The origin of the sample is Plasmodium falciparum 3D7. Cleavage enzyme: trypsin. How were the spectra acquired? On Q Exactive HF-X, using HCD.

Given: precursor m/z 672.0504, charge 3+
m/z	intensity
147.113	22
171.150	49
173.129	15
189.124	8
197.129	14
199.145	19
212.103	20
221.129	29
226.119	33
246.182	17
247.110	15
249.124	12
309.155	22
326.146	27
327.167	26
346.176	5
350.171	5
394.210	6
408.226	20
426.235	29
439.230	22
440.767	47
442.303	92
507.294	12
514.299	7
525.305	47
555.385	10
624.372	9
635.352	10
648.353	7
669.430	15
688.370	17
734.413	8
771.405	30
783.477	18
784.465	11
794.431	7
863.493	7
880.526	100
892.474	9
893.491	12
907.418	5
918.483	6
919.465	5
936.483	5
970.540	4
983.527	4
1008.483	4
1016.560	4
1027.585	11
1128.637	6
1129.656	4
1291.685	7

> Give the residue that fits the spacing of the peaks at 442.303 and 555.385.
The residue matching the gap of 113.082 is leucine or isoleucine (L/I), residue mass 113.084.

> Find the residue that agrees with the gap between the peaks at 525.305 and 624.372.
The gap equals 99.067 and corresponds to valine (V), which has a residue mass of 99.068.

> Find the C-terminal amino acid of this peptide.
K (lysine).

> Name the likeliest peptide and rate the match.
VVPQTVVYTFPNNIPVVK [99%]

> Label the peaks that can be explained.
147.113: y1
171.150: a2
173.129: y3^2+
197.129: int. VP
199.145: b2
212.103: int. PN
221.129: int. TF-CO
226.119: int. PQ
246.182: y2
249.124: int. TF
309.155: int. PQT-H2O
326.146: int. PNN
327.167: int. PQT
346.176: int. TFP
426.235: int. VPQT
439.230: int. PNNI
440.767: y8^2+
442.303: y4
507.294: b5-H2O
514.299: y9^2+
525.305: b5
555.385: y5
624.372: b6
635.352: int. PNNIPV
669.430: y6
688.370: int. PQTVVY
783.477: y7
863.493: y8-NH3
880.526: y8
1027.585: y9
1128.637: y10

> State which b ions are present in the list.
b2, b5 and b6.